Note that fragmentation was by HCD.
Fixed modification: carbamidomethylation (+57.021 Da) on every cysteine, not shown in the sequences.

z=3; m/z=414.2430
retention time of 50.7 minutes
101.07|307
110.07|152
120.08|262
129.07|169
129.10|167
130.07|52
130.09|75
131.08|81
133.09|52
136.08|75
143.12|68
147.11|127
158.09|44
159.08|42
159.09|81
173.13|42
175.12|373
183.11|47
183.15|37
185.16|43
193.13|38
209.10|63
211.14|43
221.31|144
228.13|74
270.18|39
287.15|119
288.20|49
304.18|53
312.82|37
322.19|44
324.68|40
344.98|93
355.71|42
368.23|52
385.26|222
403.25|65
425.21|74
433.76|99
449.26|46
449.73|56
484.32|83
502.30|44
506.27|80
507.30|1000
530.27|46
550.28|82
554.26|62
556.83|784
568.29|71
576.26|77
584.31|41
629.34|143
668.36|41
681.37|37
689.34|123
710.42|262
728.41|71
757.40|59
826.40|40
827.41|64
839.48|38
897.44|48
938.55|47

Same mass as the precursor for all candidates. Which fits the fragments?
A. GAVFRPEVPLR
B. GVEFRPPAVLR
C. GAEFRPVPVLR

Best fit: A
How many b and y ions does each candidate match? 13 for A, 2 for B and 6 for C.

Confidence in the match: very high, 99%
Matched peaks:
* 101.07 = a2
* 120.08 = imm(F)
* 129.07 = b2
* 158.09 = y1-NH3
* 175.12 = y1
* 183.15 = internal PL-CO
* 193.13 = y3(2+)
* 211.14 = internal PL
* 228.13 = b3
* 288.20 = y2
* 304.18 = internal FR
* 355.71 = y6(2+)
* 368.23 = y3-NH3
* 385.26 = y3
* 403.25 = internal VFR
* 433.76 = y7(2+)
* 484.32 = y4
* 507.30 = y8(2+)
* 530.27 = internal FRPE
* 556.83 = y9(2+)
* 710.42 = y6
* 757.40 = b7